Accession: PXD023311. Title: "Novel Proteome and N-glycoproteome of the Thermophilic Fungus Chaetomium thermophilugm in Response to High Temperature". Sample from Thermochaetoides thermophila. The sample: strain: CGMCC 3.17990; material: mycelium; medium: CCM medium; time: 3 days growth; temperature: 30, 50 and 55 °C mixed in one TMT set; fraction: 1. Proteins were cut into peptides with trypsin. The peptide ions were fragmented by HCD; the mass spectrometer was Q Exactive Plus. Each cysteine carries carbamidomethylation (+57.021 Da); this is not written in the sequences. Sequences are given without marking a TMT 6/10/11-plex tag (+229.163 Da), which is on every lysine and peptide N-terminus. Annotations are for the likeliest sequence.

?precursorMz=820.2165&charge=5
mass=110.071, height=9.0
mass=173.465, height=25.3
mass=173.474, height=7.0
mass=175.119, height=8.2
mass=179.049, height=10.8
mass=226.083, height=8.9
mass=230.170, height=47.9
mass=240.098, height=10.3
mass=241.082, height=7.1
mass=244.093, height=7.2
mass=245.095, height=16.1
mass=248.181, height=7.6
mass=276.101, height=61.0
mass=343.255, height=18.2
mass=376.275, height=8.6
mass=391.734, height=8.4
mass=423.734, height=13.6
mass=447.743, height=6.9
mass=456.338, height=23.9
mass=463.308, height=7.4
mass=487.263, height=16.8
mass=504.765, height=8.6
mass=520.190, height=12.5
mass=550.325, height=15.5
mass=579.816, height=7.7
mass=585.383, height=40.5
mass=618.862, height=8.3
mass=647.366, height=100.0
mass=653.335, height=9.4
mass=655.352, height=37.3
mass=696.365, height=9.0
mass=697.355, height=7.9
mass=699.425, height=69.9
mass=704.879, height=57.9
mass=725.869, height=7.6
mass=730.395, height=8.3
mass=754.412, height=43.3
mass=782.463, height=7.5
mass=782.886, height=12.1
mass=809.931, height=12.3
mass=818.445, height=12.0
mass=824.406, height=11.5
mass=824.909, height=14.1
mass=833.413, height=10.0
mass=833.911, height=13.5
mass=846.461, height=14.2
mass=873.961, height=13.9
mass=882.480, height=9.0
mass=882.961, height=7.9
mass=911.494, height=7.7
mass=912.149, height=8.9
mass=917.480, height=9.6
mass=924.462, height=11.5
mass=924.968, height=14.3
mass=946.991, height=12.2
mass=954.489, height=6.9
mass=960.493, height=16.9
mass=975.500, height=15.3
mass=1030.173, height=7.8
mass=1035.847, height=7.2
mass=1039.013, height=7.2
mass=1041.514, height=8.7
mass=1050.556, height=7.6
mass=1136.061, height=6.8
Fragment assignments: 647.366 (y11++), 699.425 (b4), 704.879 (y12++), 230.170 (intact tag), 754.412 (y13++), 585.383 (b3), 655.352 (y7), 456.338 (b2), 343.255 (b1), 960.493 (y22+++), 487.263 (y5), 550.325 (y9++), 975.500 (b6), 846.461 (b5), 873.961 (y15-NH3++), 809.931 (y14-NH3++), 946.991 (y16++), 818.445 (y14++), 917.480 (y21+++), 110.071 (immonium H), 696.365 (y12-NH3++), 882.480 (y15++), 226.083 (internal EN-H2O), 1041.514 (y24+++), 730.395 (internal EENK), 175.119 (y1), 782.463 (b5-CH4SO), 244.093 (internal EN), 1039.013 (b13++)
Top hit: LLENM[Oxidation]ENEEENKEQEQQVN[Deamidated]GHSKPAPAGSR, 98%
Modifications: oxidation on M5 and deamidation on N19
Molecular formula: C162[13C]12H281N46[15N]3O62S
Monoisotopic mass: 4096.0376 Da
Mass error: +2.1 ppm
Intensity explained: 62%
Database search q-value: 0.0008
Protein match: Coatomer subunit beta (CTHT_0034860, G0S6G7)
Position in protein: 491-520
Precursor neutral mass: 4096.046 Da